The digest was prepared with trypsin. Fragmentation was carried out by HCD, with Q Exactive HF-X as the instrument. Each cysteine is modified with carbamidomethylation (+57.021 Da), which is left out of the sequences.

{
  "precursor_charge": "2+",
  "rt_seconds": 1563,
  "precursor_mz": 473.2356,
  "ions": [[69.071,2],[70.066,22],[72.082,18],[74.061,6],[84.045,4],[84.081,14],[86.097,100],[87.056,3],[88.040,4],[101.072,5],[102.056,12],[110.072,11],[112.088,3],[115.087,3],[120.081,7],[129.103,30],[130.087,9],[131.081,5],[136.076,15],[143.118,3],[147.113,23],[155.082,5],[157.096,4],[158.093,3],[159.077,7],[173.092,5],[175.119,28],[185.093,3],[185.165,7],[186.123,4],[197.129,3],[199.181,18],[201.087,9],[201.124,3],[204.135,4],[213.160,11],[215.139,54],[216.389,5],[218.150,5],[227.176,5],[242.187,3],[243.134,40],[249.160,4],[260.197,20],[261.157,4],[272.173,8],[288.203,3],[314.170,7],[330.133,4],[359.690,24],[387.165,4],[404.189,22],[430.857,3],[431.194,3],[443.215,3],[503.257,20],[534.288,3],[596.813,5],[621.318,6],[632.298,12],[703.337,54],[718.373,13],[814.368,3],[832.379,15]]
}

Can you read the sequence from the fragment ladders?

Neutral precursor mass: 944.457 Da, from m/z 473.2356 at charge 2+.

y ladder as read from the C-terminus, with water plus a proton (19.018) as the base:
y1 175.119: +156.101 = R
y? 404.189: +229.070 = possibly D + N (order not shown)
y? 503.257: +99.068 = V
y? 632.298: +129.041 = E
y? 703.337: +71.039 = A
y? 832.379: +129.042 = E
Taking the last y ion from MH+ leaves 113.08 = L/I

b ions, from the N-terminus, starting at a proton (1.007):
b2 243.134: +242.127 = possibly E + L/I, or K + N (order not shown)
b3 314.170: +71.036 = A
b4 443.215: +129.045 = E

So far the sequence reads LEAEV[gap 229.070]R, with masses in place of the unread parts. Any L could be I.

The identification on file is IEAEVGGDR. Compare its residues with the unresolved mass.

229.070: GGD, 229.070 by calculation
Calculated mass 944.456 Da; observed 944.457 Da.

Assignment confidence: almost certain, 99%
Identified fragments: 86.10 imm. L/I; 215.14 a2; 703.34 y7; 243.13 b2; 129.10 internal VG-CO; 175.12 y1; 404.19 y4; 503.26 y5; 72.08 imm. V; 832.38 y8; 102.06 imm. E; 632.30 y6; 201.09 internal EA; 314.17 b3; 173.09 internal EA-CO; 84.05 imm. E-H2O; 157.10 internal VG; 88.04 imm. D; 387.17 y4-NH3; 112.09 imm. R-NH3; 814.37 y8-H2O; 158.09 y1-NH3; 443.22 b4